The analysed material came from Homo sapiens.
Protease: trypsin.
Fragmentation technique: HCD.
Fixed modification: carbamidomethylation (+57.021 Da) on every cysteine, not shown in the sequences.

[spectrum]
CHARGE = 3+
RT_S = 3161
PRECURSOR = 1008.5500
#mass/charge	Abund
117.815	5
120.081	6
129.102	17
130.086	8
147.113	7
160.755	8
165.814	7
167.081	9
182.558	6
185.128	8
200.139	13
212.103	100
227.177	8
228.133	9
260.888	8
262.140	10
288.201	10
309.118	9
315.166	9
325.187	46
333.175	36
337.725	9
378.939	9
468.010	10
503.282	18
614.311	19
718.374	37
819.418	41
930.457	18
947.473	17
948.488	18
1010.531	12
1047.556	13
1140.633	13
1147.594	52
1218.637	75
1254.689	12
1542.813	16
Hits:
1) ALKEENIQTLLINPNIATVQTSQGLADK with an M+1 precursor (low)
2) ALKEENIQ(+0.98)TLLINPNIATVQTSQGLADK (very low)
3) ALKEEN(+0.98)IQTLLINPNIATVQTSQGLADK (very low)
Protein match: Multifunctional protein CAD (CAD, P27708) | Protein's organism: Homo sapiens | Observed mass: 3022.628 Da (M+1 peak)
Interpreted peaks under the best match: 129.10 y1-H2O+, 130.09 y1-NH3+, 147.11 y1+, 185.13 b2+, 200.14 int(NI-CO), 212.10 int(NP), 227.18 int(LL), 228.13 int(NI), 262.14 y2+, 315.17 y3-H2O+, 325.19 int(INP), 333.18 y3+, 503.28 y5+, 614.31 y6-NH3+, 718.37 y7+, 819.42 y8+, 930.46 y9-NH3+, 947.47 y9+, 1140.63 b10+, 1147.59 y11+, 1218.64 y12+, 1542.81 y15+